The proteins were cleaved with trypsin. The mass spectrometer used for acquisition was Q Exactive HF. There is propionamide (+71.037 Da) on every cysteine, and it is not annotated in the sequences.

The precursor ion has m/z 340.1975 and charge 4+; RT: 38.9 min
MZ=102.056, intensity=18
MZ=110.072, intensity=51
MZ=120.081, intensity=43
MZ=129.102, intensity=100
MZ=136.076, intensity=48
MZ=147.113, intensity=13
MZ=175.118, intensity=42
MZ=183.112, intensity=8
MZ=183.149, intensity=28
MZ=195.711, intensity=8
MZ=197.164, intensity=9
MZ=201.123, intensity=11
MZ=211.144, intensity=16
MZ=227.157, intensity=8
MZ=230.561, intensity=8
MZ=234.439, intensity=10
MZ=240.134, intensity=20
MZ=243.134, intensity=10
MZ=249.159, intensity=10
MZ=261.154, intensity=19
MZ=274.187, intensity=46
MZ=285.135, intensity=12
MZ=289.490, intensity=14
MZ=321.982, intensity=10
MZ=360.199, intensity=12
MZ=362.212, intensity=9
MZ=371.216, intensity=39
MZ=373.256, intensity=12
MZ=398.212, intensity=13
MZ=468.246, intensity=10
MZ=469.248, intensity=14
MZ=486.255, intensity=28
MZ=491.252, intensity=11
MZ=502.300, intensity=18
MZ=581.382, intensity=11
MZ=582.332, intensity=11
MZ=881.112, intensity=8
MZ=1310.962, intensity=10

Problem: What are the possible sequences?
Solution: KIEDLEKEVVR
How sure: near certain
Alternative assignments: nothing close

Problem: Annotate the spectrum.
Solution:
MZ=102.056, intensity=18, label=imm E
MZ=110.072, intensity=51, label=none
MZ=120.081, intensity=43, label=none
MZ=129.102, intensity=100, label=none
MZ=136.076, intensity=48, label=none
MZ=147.113, intensity=13, label=none
MZ=175.118, intensity=42, label=y(1)+
MZ=183.112, intensity=8, label=none
MZ=183.149, intensity=28, label=none
MZ=195.711, intensity=8, label=none
MZ=197.164, intensity=9, label=none
MZ=201.123, intensity=11, label=none
MZ=211.144, intensity=16, label=none
MZ=227.157, intensity=8, label=none
MZ=230.561, intensity=8, label=none
MZ=234.439, intensity=10, label=none
MZ=240.134, intensity=20, label=none
MZ=243.134, intensity=10, label=none
MZ=249.159, intensity=10, label=none
MZ=261.154, intensity=19, label=none
MZ=274.187, intensity=46, label=y(2)+
MZ=285.135, intensity=12, label=none
MZ=289.490, intensity=14, label=none
MZ=321.982, intensity=10, label=none
MZ=360.199, intensity=12, label=none
MZ=362.212, intensity=9, label=none
MZ=371.216, intensity=39, label=y(6)-H2O++
MZ=373.256, intensity=12, label=y(3)+
MZ=398.212, intensity=13, label=none
MZ=468.246, intensity=10, label=b(4)-H2O+
MZ=469.248, intensity=14, label=none
MZ=486.255, intensity=28, label=b(4)+
MZ=491.252, intensity=11, label=none
MZ=502.300, intensity=18, label=y(4)+
MZ=581.382, intensity=11, label=none
MZ=582.332, intensity=11, label=none
MZ=881.112, intensity=8, label=none
MZ=1310.962, intensity=10, label=none

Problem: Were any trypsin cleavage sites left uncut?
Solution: 2 altogether: after K1 and K7.